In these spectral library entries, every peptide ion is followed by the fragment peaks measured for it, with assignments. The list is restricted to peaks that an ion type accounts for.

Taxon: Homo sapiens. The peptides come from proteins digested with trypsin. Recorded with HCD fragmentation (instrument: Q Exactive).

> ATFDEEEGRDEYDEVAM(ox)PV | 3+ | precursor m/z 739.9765
155.08  3 [b2-H2O]
171.11  3 [int(VA)]
173.09  10 [b2]
215.14  100 [y2]
217.08  2 [int(DE-CO)]
219.08  3 [int(AM(ox))]
221.13  4 [int(TF-CO)]
245.08  8 [int(DE)]
249.12  2 [int(TF)]
263.10  4 [int(FD)]
279.10  3 [int(YD)]
298.18  2 [y3-CH4SO]
302.15  4 [b3-H2O]
344.16  1 [y3-H2O]
362.17  4 [y3]
364.15  2 [int(TFD)]
392.14  2 [int(FDE)]
408.14  3 [int(DEY)]
435.19  3 [b4]
564.23  2 [b5]
640.26  2 [b11++]
693.26  6 [b6]
770.30  3 [b13-H2O++]
779.30  7 [b13++]
822.32  2 [b7]
834.81  4 [b14-H2O++]
843.83  4 [b14++]
1035.44  2 [b9]
1150.47  2 [b10]
1279.51  6 [b11]
1442.55  3 [b12]
1557.60  5 [b13]
1686.64  11 [b14]
1785.72  2 [b15]
Confidence: firm

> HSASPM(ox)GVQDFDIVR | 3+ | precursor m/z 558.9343
120.08  78 [imm(F)]
158.09  9 [y1-NH3]
175.12  74 [y1]
225.10  17 [b2]
231.61  12 [b5-H2O++]
240.61  35 [b5++]
257.16  9 [y2-NH3]
274.19  16 [y2]
305.13  9 [b6-H2O++]
314.13  36 [b6++]
342.64  19 [b7++]
365.16  28 [b4-H2O]
383.17  57 [b4]
387.27  49 [y3]
437.73  12 [y7-H2O++]
502.30  30 [y4]
620.28  16 [b7-CH4SO]
627.26  24 [b6]
649.37  52 [y5]
656.28  9 [a7]
666.26  13 [b7-H2O]
684.28  55 [b7]
764.39  56 [y6]
783.35  8 [b8]
874.44  19 [y7-H2O]
875.43  48 [y7-NH3]
892.45  100 [y7]
1048.54  17 [y9]
Confidence: firm